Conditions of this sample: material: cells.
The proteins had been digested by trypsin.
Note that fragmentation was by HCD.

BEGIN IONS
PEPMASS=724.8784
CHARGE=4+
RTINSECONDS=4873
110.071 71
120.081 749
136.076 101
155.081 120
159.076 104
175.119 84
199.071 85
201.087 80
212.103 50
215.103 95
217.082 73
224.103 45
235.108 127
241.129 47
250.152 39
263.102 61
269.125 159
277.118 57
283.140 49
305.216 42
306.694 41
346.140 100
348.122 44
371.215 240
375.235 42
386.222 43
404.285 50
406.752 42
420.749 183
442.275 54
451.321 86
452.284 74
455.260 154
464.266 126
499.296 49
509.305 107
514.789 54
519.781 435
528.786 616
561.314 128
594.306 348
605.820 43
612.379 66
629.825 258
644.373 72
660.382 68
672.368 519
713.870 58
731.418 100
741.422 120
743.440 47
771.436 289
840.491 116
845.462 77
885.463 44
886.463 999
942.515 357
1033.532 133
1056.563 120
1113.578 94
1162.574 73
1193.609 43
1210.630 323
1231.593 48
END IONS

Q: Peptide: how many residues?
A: The peptide has 24 residues.

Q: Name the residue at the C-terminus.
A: Arginine, written R.

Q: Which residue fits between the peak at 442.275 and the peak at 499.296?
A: Between the peaks lies a gap of 57.021, matching glycine (G), for which the residue mass is 57.021.

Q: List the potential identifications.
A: [TMTpro]-HGLEVSEMAVSELPGNPNAVWTVR - very high, 98%

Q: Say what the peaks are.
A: y1 +R at 175.119, y3 +TV at 375.235, y4 +W at 561.314, y5 +V at 660.382, y6 +A at 731.418, y7 +N at 845.462, y8 +P at 942.515, y10 +GN at 1113.578, y11 +P at 1210.630, y11(2+) at 605.820, b1 +[TMTpro]-H at 442.275, b2 +G at 499.296, b2(2+) at 250.152, b3 +L at 612.379, b3(2+) at 306.694, b4 +E at 741.422, b4(2+) at 371.215, b5 +V at 840.491, b5(2+) at 420.749, b6(2+) +S at 464.266, b7 +E at 1056.563, b7(2+) at 528.786, b8(2+) +M at 594.306, b9(2+) +A at 629.825, y11-NH3 at 1193.609, b6-H2O(2+) at 455.260, b7-H2O(2+) at 519.781, b11-H2O(2+) at 713.870, int. PG at 155.081, int. SE-H2O at 199.071, int. NP at 212.103, int. SE at 217.082, int. PGN at 269.125, int. PNA at 283.140, int. SEM at 348.122, immonium H at 110.071, whole tag at 305.216

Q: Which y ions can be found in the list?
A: y1, y3, y4, y5, y6, y7, y8, y10 and y11.